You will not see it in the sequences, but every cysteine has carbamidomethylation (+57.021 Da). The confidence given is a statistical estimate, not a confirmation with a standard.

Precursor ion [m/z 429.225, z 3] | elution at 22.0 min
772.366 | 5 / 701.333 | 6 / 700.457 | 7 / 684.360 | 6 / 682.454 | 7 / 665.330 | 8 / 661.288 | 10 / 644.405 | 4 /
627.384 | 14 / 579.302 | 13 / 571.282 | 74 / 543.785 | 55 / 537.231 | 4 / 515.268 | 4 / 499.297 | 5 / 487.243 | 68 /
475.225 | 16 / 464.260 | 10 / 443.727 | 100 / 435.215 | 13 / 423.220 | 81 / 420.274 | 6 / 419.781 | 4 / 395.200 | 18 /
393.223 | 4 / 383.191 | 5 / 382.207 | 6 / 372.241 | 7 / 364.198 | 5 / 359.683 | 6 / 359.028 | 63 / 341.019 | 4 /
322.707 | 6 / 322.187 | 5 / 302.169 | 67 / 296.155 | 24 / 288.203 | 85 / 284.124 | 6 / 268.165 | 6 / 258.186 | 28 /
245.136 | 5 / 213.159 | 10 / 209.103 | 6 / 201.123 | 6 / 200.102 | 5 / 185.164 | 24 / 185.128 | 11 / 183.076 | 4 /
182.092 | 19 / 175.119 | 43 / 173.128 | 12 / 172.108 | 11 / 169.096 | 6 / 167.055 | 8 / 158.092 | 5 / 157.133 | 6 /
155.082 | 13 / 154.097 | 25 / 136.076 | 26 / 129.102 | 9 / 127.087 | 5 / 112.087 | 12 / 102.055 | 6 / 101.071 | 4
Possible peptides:
* QALSPADASNRR: 99%
Modifications: none
Molecular formula: C51H88N20O19
Monoisotopic mass: 1284.6535 Da
Cleavages seen: 8 of 11
Species: Marchantia polymorpha
Observed mass: 1284.653 Da
What each peak is:
* 101.071 = a1
* 112.087 = R-NH3 immonium
* 157.133 = internal AL-CO
* 158.092 = y1-NH3
* 169.096 = internal PA
* 172.108 = a2
* 173.128 = internal LS-CO
* 175.119 = y1
* 182.092 = b2-H2O
* 183.076 = b2-NH3
* 185.128 = internal AL
* 200.102 = b2
* 201.123 = internal LS
* 284.124 = internal PAD
* 302.169 = y5 2+
* 359.683 = y6 2+
* 382.207 = b4-H2O
* 383.191 = b4-NH3
* 395.200 = y7 2+
* 423.220 = p-H2O 3+
* 435.215 = y8-NH3 2+
* 443.727 = y8 2+
* 487.243 = y9 2+
* 515.268 = y4-NH3
* 543.785 = y10 2+
* 579.302 = y11 2+
* 665.330 = b7-H2O
* 701.333 = y6-NH3
* 772.366 = y7-NH3
Further peaks fit a co-eluting peptide: AHIAAYGEGNER, charge 3, m/z 429.87; its peaks: b2 209.103, b3 322.187, b4 393.223, b5 464.260, y4 475.225, y6 661.288

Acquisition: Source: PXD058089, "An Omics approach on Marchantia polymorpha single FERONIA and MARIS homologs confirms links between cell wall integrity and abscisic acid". Species sampled: Marchantia polymorpha. Sample details: run type: fraction series; material: thallus with rhizoids; pooled conditions: Tak-1, Tak-2, Mpfer-1, Mpmri-1; extract: strong cation exchange fractionation; fraction: SCX fraction 8. Cleavage enzyme: trypsin. The measurements used Q Exactive Plus as the mass spectrometer and HCD for fragmentation.